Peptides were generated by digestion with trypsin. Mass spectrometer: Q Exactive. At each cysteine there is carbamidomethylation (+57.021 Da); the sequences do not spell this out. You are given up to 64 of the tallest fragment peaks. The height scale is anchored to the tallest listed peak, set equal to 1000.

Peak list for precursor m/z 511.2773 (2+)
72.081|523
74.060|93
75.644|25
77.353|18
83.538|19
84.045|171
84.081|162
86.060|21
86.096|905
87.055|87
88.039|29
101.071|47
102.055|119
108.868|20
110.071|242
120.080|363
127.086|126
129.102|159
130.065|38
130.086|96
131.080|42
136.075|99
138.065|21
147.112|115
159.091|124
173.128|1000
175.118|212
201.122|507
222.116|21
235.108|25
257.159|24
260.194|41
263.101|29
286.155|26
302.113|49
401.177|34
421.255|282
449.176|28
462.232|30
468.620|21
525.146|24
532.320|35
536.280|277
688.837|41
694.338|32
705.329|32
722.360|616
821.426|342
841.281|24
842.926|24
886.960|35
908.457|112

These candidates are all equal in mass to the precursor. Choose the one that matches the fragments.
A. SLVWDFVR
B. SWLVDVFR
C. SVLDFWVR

Candidate A, SLVWDFVR. Matched b and y ions per candidate: 6 for A, 3 for B and 2 for C.

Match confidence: 98%
Annotation:
- a2, 173.128
- Imm-L/I, 86.096
- y5, 722.360
- Imm-V, 72.081
- b2, 201.122
- Imm-F, 120.080
- y6, 821.426
- y3, 421.255
- y4, 536.280
- y1, 175.118
- Imm-W, 159.091
- internal WD, 302.113
- y5-NH3, 705.329
- Imm-D, 88.039
- internal DF, 263.101
- internal VW, 286.155
- internal DF-CO, 235.108
- y2-NH3, 257.159